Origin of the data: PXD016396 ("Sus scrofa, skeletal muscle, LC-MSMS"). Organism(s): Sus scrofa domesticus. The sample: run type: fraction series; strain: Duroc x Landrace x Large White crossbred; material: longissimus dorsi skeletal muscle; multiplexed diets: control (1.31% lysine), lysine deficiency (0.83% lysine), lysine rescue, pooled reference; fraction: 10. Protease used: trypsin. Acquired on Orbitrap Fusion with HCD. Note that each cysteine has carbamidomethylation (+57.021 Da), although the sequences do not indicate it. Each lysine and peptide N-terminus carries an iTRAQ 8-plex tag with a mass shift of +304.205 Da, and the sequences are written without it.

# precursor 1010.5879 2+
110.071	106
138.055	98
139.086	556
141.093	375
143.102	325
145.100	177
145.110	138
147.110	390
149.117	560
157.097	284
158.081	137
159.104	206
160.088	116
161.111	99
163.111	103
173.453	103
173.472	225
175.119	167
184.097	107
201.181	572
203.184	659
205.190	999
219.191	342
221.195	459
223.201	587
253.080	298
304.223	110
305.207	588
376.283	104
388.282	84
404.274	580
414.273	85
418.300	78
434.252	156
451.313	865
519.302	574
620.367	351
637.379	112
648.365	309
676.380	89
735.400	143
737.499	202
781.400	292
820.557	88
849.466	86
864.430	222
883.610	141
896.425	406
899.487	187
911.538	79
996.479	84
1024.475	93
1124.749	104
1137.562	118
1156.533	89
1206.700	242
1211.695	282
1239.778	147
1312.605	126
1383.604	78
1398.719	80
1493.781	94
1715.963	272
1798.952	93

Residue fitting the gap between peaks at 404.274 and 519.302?
Taking the difference yields 115.028, in agreement with aspartate (D), residue mass 115.027.

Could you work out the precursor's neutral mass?
First m/z − 1.00728, then × 2: 2019.161 Da.

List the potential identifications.
VDFDDIQKK (prob. 99%)

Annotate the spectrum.
m/z 305.207: tag ion
m/z 376.283: a1
m/z 404.274: b1
m/z 451.313: y1
m/z 519.302: b2
m/z 648.365: b3-H2O
m/z 781.400: b4
m/z 883.610: y2
m/z 896.425: b5
m/z 1124.749: y4
m/z 1137.562: b7
m/z 1239.778: y5

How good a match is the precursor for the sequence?
By calculation the m/z is 1010.5957, which means an error of -7.7 ppm.

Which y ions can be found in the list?
y1, y2, y4 and y5.

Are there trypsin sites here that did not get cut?
1 (after K8).